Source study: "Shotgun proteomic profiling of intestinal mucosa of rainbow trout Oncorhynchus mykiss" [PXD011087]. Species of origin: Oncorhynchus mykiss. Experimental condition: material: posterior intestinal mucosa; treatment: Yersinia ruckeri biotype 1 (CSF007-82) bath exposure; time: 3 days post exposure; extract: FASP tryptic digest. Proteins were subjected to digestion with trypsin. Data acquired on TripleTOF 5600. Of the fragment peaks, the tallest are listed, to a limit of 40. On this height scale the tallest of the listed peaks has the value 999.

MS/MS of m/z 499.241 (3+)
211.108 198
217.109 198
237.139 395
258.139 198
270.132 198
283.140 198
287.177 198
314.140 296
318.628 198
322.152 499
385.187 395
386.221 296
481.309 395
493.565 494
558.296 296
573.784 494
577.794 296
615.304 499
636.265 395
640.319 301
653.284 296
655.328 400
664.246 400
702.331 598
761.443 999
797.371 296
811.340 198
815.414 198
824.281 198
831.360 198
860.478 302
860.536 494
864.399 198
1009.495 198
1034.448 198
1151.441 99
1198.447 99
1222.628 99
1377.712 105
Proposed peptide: WYHGHLSGPNAEK
Confidence: 99%
Competing matches: none found
PTMs: none | Chemical formula: C68H94N20O19 | Monoisotopic mass: 1494.7004 Da | Explained intensity: 34% | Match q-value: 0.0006 | Measured neutral mass: 1494.701 Da | Residues the ladder does not order: G4-H5, P9-K13
Peaks accounted for:
211.108 198 unassigned
217.109 198 unassigned
237.139 395 unassigned
258.139 198 y2-H2O
270.132 198 unassigned
283.140 198 internal PNA
287.177 198 unassigned
314.140 296 unassigned
318.628 198 unassigned
322.152 499 a2
385.187 395 unassigned
386.221 296 unassigned
481.309 395 unassigned
493.565 494 precursor-NH3^3
558.296 296 y5
573.784 494 y11^2
577.794 296 unassigned
615.304 499 y6
636.265 395 unassigned
640.319 301 unassigned
653.284 296 unassigned
655.328 400 y12^2
664.246 400 unassigned
702.331 598 y7
761.443 999 unassigned
797.371 296 unassigned
811.340 198 unassigned
815.414 198 y8
824.281 198 unassigned
831.360 198 unassigned
860.478 302 unassigned
860.536 494 unassigned
864.399 198 unassigned
1009.495 198 y10
1034.448 198 unassigned
1151.441 99 unassigned
1198.447 99 unassigned
1222.628 99 unassigned
1377.712 105 unassigned